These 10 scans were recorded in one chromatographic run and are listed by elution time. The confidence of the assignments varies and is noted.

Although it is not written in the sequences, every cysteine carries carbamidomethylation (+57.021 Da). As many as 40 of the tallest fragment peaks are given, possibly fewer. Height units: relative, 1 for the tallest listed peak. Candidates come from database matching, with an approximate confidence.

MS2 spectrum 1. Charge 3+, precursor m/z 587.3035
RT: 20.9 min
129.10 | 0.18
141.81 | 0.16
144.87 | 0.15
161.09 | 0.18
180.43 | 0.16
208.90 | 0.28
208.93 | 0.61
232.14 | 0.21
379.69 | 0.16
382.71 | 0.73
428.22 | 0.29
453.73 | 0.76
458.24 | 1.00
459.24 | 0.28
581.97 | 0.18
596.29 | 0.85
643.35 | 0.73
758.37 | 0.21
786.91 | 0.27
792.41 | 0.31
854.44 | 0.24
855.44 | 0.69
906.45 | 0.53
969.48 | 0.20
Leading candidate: TSGGRHPVNPNGKPEGR, probability 0.90
Intensity explained: 54%; Backbone bonds with an ion: 7 of 16; Residues whose order the peaks leave open: T1-R5, P7-V8, P10-N11, G12-K13, P14-E15, G16-R17
Explained peaks:
a2: 161.09
y2: 232.14
b9^2: 453.73
y4: 458.24
b5: 459.24
b6: 596.29
y6: 643.35
b8: 792.41
y8: 854.44
b9: 906.45

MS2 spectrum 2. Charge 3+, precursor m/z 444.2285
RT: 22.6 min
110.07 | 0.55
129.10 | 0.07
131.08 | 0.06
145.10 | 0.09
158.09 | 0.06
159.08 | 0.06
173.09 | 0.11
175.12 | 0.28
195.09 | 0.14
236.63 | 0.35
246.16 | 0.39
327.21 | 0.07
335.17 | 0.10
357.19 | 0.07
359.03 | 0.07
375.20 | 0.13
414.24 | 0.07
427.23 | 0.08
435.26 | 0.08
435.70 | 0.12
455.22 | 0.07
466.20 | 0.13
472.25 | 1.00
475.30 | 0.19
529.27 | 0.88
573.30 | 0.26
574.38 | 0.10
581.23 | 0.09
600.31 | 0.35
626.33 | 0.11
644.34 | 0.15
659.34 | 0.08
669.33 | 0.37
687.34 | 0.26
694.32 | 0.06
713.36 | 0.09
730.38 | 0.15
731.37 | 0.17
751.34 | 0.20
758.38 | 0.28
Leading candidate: RAVSDASATPEAR, probability 0.99
Intensity explained: 76%; Backbone bonds with an ion: 10 of 12; Residues whose order the peaks leave open: R1-V3
Explained peaks:
AS-CO internal: 131.08
AT-CO internal: 145.10
y1-NH3: 158.09
AS internal: 159.08
AT internal: 173.09
y1: 175.12
y4^2: 236.63
y2: 246.16
b3: 327.21
b7-H2O^2: 335.17
y3-H2O: 357.19
y3: 375.20
b4: 414.24
y4-NH3: 455.22
y4: 472.25
b5: 529.27
y5: 573.30
b6: 600.31
y6-H2O: 626.33
y6: 644.34
a7: 659.34
b7-H2O: 669.33
b7: 687.34
y7-H2O: 713.36
a8: 730.38
y7: 731.37
b8: 758.38

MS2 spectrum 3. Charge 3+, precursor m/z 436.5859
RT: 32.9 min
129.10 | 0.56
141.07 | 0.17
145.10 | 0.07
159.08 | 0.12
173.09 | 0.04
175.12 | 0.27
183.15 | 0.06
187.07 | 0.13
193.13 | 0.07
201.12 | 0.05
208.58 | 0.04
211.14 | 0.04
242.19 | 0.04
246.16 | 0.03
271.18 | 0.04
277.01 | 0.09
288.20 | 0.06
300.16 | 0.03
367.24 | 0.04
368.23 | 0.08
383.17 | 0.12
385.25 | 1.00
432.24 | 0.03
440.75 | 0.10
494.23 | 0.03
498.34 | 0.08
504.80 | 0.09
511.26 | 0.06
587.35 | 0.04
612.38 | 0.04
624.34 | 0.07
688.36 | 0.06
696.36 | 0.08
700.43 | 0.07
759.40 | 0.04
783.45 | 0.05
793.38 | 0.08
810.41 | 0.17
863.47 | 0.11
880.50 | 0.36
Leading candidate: ADIKPGNNLPLR, probability 0.99
Intensity explained: 70%; Backbone bonds with an ion: 9 of 11; Residues whose order the peaks leave open: A1-D2, G6-N7
Explained peaks:
a2: 159.08
y1: 175.12
LP-CO internal: 183.15
b2: 187.07
y3^2: 193.13
LP internal: 211.14
IK internal: 242.19
y2-NH3: 271.18
y2: 288.20
b3: 300.16
y3-H2O: 367.24
y3-NH3: 368.23
PGNN internal: 383.17
y3: 385.25
y8-NH3^2: 432.24
y8^2: 440.75
y4: 498.34
y9^2: 504.80
y5: 612.38
b7: 696.36
y7: 783.45
b8-NH3: 793.38
b8: 810.41
y8-NH3: 863.47
y8: 880.50

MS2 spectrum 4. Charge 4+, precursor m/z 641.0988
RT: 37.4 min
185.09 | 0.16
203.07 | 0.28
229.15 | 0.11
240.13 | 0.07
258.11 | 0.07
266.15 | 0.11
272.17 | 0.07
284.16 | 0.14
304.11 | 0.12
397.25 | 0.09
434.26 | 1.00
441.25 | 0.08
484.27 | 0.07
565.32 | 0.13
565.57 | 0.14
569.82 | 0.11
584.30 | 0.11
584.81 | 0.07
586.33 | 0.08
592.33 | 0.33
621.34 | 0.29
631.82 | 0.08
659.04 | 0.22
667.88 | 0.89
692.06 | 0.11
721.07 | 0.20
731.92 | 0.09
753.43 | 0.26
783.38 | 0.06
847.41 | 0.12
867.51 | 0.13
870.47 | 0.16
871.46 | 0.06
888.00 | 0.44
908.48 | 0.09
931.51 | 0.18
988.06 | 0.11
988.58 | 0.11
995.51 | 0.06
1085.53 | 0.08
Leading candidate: SDTPSVLSPSQKPVGVDPARPSIAR, probability 0.99
Intensity explained: 80%; Backbone bonds with an ion: 11 of 24; Residues whose order the peaks leave open: S1-D2, P9-Q11, P13-V14, G15-D17, P18-R25
Explained peaks:
PS internal: 185.09
b2: 203.07
PSV-H2O internal: 266.15
PSV internal: 284.16
b3: 304.11
PSVL internal: 397.25
y8^2: 434.26
PSQK internal: 441.25
PSVLS internal: 484.27
y22^4: 565.32
y22^4 13C: 565.57
y11^2: 569.82
y17^3: 592.33
y18^3: 621.34
y19^3: 659.04
y13^2: 667.88
y20^3: 692.06
y21^3: 721.07
y14^2: 731.92
y22^3: 753.43
y8: 867.51
y17^2: 888.00
y18^2: 931.51
y19^2: 988.06

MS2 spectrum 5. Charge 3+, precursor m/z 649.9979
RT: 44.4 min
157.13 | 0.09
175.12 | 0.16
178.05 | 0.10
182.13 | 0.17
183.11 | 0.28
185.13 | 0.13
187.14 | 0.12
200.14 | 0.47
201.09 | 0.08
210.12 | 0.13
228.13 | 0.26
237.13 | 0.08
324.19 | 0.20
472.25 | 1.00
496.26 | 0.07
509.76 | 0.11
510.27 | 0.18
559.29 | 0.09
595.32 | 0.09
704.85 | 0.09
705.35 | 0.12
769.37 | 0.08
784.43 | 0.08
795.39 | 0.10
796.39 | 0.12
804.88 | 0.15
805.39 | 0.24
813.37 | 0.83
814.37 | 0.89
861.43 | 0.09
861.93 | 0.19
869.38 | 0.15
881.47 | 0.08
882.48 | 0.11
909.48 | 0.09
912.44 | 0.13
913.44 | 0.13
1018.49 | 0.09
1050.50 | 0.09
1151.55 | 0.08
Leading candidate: QVIAESGLTHVPEDPAER, probability 0.90
Intensity explained: 50%; Backbone bonds with an ion: 5 of 17; Residues whose order the peaks leave open: Q1-V2, I3-H10, P12-D14, P15-E17
Explained peaks:
IA-CO internal: 157.13
y1: 175.12
IA internal: 185.13
a2: 200.14
AE internal: 201.09
b2-H2O: 210.12
b2: 228.13
HV internal: 237.13
b3-NH3: 324.19
y4: 472.25
b10-H2O^2: 509.76
y7: 813.37
b9-H2O: 881.47
y8: 912.44
y8 13C: 913.44

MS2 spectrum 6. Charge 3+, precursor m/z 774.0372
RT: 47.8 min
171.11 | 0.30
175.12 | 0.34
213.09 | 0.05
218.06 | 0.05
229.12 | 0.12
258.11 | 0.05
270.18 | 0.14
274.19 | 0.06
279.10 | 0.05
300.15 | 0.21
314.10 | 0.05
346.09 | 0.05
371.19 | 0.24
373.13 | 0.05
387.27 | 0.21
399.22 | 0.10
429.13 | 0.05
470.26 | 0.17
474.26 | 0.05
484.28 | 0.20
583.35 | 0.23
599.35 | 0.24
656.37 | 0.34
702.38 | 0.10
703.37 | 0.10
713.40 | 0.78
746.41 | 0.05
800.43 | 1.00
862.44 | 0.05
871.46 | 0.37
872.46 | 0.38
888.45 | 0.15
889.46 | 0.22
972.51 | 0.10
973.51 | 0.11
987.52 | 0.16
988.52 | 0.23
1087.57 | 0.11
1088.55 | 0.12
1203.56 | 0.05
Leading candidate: VAVEALYDAADDDTASGGPDLVR, probability 0.99
Intensity explained: 74%; Backbone bonds with an ion: 15 of 22; Residues whose order the peaks leave open: V1-A2, D8-D13, P19-D20
Explained peaks:
b2: 171.11
y1: 175.12
PD internal: 213.09
VE internal: 229.12
DAA internal: 258.11
b3: 270.18
y2: 274.19
YD internal: 279.10
DDD internal: 346.09
AVEA internal: 371.19
DAAD internal: 373.13
y3: 387.27
b4: 399.22
b5: 470.26
b6: 583.35
y5: 599.35
y6: 656.37
y7: 713.40
b7: 746.41
y8: 800.43
y9: 871.46
y9 13C: 872.46
y10: 972.51
y10 13C: 973.51

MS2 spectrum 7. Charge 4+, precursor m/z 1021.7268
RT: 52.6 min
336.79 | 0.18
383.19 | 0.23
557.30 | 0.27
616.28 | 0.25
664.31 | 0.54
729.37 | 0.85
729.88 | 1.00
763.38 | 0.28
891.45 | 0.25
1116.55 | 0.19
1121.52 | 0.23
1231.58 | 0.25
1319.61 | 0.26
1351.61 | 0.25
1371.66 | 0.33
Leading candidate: KATVTDGSGAEVDLSELFGSDEPAVDAATEETQVTDETAK, probability 0.60; else none of these, probability 0.40
Explained peaks:
PAVD internal: 383.19
b13^2: 616.28
y6: 664.31
y7: 763.38
y8: 891.45
b12: 1116.55
y10: 1121.52
b13: 1231.58
y12: 1351.61

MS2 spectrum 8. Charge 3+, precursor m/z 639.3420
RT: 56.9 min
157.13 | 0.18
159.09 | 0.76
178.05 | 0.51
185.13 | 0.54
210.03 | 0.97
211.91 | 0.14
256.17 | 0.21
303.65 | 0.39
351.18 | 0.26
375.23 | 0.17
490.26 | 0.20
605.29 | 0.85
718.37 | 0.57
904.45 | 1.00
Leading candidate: LAALSEAGVSIWLDDLSR, probability 0.90
Intensity explained: 70%; Backbone bonds with an ion: 7 of 17; Residues whose order the peaks leave open: L1-A2, L4-I11, L16-R18
Explained peaks:
a2: 157.13
imm(W): 159.09
b2: 185.13
b3: 256.17
y6-NH3^2: 351.18
y3: 375.23
y4: 490.26
y5: 605.29
y6: 718.37
y7: 904.45

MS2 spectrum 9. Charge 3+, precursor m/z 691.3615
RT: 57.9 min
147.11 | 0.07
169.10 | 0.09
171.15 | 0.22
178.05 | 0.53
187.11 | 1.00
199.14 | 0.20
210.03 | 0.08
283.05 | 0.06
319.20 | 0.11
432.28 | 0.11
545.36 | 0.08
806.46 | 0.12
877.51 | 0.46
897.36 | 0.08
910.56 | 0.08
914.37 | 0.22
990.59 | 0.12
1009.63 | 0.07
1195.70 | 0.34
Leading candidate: VVANDDDQGPAIANFLITAK, probability 0.90
Intensity explained: 46%; Backbone bonds with an ion: 9 of 19; Residues whose order the peaks leave open: A3-G9, P10-A11, N14-F15, T18-A19
Explained peaks:
y1: 147.11
PA internal: 169.10
a2: 171.15
b2: 199.14
y3: 319.20
y4: 432.28
y5: 545.36
y7: 806.46
y8: 877.51
b9-NH3: 897.36
b9: 914.37
y9: 990.59

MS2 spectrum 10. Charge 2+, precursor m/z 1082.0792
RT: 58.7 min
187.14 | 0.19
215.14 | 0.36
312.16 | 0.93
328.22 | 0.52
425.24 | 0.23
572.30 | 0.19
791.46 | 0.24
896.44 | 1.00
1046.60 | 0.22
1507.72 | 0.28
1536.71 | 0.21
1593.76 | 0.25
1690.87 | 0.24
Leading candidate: TLLFGPSSDAEGVVNLFGALR, probability 0.60; else none of these, probability 0.40
Explained peaks:
a2: 187.14
b2: 215.14
b3: 328.22

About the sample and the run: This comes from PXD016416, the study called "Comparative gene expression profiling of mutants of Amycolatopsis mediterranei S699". The specimen is from Amycolatopsis mediterranei S699. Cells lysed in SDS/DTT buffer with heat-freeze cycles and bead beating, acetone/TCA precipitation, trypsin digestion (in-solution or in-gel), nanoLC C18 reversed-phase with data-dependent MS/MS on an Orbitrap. Recorded for this sample: material: cells. Proteins were digested with trypsin. The instrument in this experiment was Q Exactive.